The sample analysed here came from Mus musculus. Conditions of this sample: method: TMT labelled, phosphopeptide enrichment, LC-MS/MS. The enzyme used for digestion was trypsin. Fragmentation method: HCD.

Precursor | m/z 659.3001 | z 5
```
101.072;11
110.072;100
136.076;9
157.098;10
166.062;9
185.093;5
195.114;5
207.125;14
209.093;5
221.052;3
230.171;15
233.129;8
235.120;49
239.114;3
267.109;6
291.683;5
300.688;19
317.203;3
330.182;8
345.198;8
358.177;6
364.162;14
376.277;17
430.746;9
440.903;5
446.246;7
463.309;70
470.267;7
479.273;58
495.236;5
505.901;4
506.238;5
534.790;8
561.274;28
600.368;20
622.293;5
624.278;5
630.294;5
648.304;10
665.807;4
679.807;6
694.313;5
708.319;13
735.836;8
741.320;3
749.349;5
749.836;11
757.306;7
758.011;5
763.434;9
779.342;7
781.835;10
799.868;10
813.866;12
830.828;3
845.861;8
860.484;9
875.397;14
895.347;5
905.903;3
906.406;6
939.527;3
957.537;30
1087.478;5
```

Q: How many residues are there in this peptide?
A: It has 25 residues.

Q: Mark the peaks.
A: 101.072 is immonium Q | 110.072 is immonium H | 136.076 is immonium Y | 157.098 is internal-PS-CO | 185.093 is internal-PS | 195.114 is internal-PP | 207.125 is internal-PH-CO | 230.171 is whole tag | 235.120 is internal-PH | 239.114 is internal-HE-CO | 267.109 is internal-HE | 291.683 is y3-H2O++ | 300.688 is y3++ | 317.203 is a1+ | 345.198 is b1+ | 358.177 is internal-PPY | 364.162 is internal-PHE | 376.277 is y1+ | 430.746 is y5++ | 440.903 is y9+++ | 446.246 is b2+ | 463.309 is y2+ | 470.267 is y6-H2O++ | 479.273 is y6++ | 495.236 is internal-PPYH | 534.790 is y7-H2O++ | 561.274 is b3+ | 600.368 is y3+ | 622.293 is b10-H3PO4++ | 630.294 is b4-H2O+ | 648.304 is b4+ | 679.807 is b11-H3PO4++ | 708.319 is b12-H3PO4++ | 749.349 is b5+ | 757.306 is b12++ | 763.434 is y4+ | 781.835 is b13-H3PO4++ | 830.828 is b13++ | 845.861 is b14-H3PO4++ | 860.484 is y5+ | 875.397 is b7-H3PO4+ | 939.527 is y6-H2O+ | 957.537 is y6+ | 1087.478 is b9-H3PO4+

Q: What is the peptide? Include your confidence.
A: (tmt)-DTDSTGS(ph)PDRDGM(ox)QPSPHEPPYHSK(tmt) - high